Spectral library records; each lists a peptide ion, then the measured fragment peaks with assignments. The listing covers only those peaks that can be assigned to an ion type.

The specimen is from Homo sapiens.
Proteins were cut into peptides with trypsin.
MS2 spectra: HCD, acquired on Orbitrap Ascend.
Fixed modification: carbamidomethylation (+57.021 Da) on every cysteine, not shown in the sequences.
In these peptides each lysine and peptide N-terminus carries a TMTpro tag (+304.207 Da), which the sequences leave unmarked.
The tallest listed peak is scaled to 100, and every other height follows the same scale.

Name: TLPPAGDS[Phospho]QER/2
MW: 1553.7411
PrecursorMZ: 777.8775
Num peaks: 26
158.092 1 y1-NH3
175.119 6 y1
304.161 1 y2
305.214 2 tag ion
378.268 1 a1
406.261 15 b1
432.219 4 y3
438.198 2 internal PPAGD
491.350 4 a2
501.241 9 y4-H3PO4
501.337 3 b2-H2O
519.346 20 b2
599.217 2 y4
616.397 2 b3
673.291 2 y6-H3PO4
728.885 100 parent-H3PO4++
744.326 1 y7-H3PO4
768.871 2 parent-H2O++
784.489 2 b5
841.379 6 y8-H3PO4
841.510 1 b6
938.431 28 y9-H3PO4
956.536 4 b7
1025.557 1 b8-H3PO4
1036.407 5 y9
1051.517 7 y10-H3PO4
Probability: 99%

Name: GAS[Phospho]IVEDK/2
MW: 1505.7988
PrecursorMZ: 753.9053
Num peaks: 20
305.213 3 tag ion
362.235 2 b1
405.278 1 a2
433.273 3 b2
451.320 10 y1
502.294 6 b3-H3PO4
566.347 4 y2
615.378 5 b4-H3PO4
677.379 1 y3-H2O
695.389 6 y3
704.918 100 parent-H3PO4++
714.449 4 b5-H3PO4
744.900 2 parent-H2O++
794.457 6 y4
812.422 1 b5
843.488 3 b6-H3PO4
907.541 3 y5
958.515 8 b7-H3PO4
1047.600 2 y7-H3PO4
1056.492 2 b7
Probability: 99%

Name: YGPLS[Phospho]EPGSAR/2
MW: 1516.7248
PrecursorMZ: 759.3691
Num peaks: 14
175.119 3 y1
305.213 1 tag ion
440.282 2 a1
468.277 5 b1
470.235 2 y5-NH3
487.261 13 y5
525.299 3 b2
616.304 2 y6
710.380 100 parent-H3PO4++
735.436 1 b4
804.457 2 b5-H3PO4
895.461 3 y9-H3PO4
933.498 7 b6-H3PO4
952.483 6 y10-H3PO4
Probability: 99%

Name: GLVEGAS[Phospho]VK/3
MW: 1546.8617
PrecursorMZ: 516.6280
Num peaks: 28
169.060 3 internal EG-H2O
187.071 2 internal EG
229.118 2 internal VE
305.214 3 tag ion
310.208 4 y3-H3PO4++
345.727 6 y4-H3PO4++
362.235 7 b1
374.237 3 y5-H3PO4++
438.759 1 y6-H3PO4++
447.325 6 a2
451.319 100 y1
475.319 42 b2
483.968 3 parent-H3PO4+++
546.393 4 a3
550.388 9 y2
574.388 48 b3
619.409 10 y3-H3PO4
675.435 3 a4
690.446 5 y4-H3PO4
703.430 30 b4
717.386 2 y3
742.441 2 b5-H2O
747.468 11 y5-H3PO4
760.451 19 b5
803.493 1 a6
831.489 4 b6
876.509 4 y6-H3PO4
900.510 27 b7-H3PO4
Probability: 99%

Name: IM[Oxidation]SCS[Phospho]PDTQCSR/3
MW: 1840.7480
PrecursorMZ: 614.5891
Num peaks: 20
175.119 12 y1
262.151 17 y2
305.214 11 tag ion
390.303 10 a1
418.298 100 b1
422.181 34 y3
432.187 20 y7++
466.697 8 y8-H3PO4++
501.335 15 b2-CH4SO
533.214 11 y4-NH3
550.239 34 y4
588.368 18 b3-CH4SO
624.370 13 a3
651.287 78 y5
652.366 59 b3
748.304 12 y6-H2O
766.313 52 y6
863.366 45 y7
881.417 19 b5-H3PO4
932.386 15 y8-H3PO4
Probability: 99%

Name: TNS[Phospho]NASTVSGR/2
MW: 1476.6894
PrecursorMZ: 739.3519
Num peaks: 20
158.092 2 y1-NH3
175.119 3 y1
232.140 1 y2
302.145 2 y3-NH3
319.172 2 y3
406.262 2 b1
418.240 1 y4
519.288 1 y5
520.305 2 b2
589.327 4 b3-H3PO4
606.320 2 y6
677.357 3 y7
690.363 100 parent-H3PO4++
703.370 2 b4-H3PO4
730.346 6 parent-H2O++
791.399 6 y8
860.421 2 y9-H3PO4
872.381 1 b5
962.485 1 b7-H3PO4
974.463 3 y10-H3PO4
Probability: 99%